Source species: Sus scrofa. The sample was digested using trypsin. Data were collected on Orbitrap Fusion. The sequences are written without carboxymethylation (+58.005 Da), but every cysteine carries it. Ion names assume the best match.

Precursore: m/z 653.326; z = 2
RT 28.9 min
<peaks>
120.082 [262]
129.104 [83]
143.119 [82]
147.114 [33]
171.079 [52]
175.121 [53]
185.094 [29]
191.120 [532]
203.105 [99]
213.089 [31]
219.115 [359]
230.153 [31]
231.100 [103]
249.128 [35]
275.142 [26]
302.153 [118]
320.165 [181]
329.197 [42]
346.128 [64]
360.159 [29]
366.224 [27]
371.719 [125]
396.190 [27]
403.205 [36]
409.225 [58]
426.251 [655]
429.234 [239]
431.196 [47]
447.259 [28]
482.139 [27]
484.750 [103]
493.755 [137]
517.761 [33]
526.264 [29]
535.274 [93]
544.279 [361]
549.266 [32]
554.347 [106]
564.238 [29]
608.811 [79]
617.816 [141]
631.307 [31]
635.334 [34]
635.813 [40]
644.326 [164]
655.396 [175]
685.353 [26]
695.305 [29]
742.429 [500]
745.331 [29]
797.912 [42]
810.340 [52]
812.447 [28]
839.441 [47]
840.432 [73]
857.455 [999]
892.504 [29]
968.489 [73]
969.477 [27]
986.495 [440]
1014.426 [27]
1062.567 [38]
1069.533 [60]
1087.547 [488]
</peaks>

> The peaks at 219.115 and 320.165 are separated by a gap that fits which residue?
Observed 101.050, residue mass 101.048, matched to threonine (T).

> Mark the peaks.
y1 at 175.121, y3 at 329.197, y4 at 426.251, y5 at 554.347, y6 at 655.396, y7 at 742.429, y7++ at 371.719, y8 at 857.455, y8++ at 429.234, y9 at 986.495, y9++ at 493.755, y10 at 1087.547, y10++ at 544.279, y11++ at 617.816, b2 at 219.115, b3 at 320.165, b5 at 564.238, y4-NH3 at 409.225, y8-H2O at 839.441, y8-NH3 at 840.432, y9-H2O at 968.489, y9-NH3 at 969.477, y9-H2O++ at 484.750, y10-H2O at 1069.533, y10-H2O++ at 535.274, y11-H2O++ at 608.811, b3-H2O at 302.153, b4-H2O at 431.196, a2 at 191.120, p-H2O++ at 644.326, int(TE-CO) at 203.105, int(TE-H2O) at 213.089, int(TK) at 230.153, int(TE) at 231.100, int(FT) at 249.128, int(TED) at 346.128, imm. F at 120.082

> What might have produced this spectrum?
AFTEDSTKPGPR
Confidence: very strong

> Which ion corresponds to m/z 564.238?
At m/z 564.238: b5, corresponding to the first 5 residues (AFTED), charge 1+.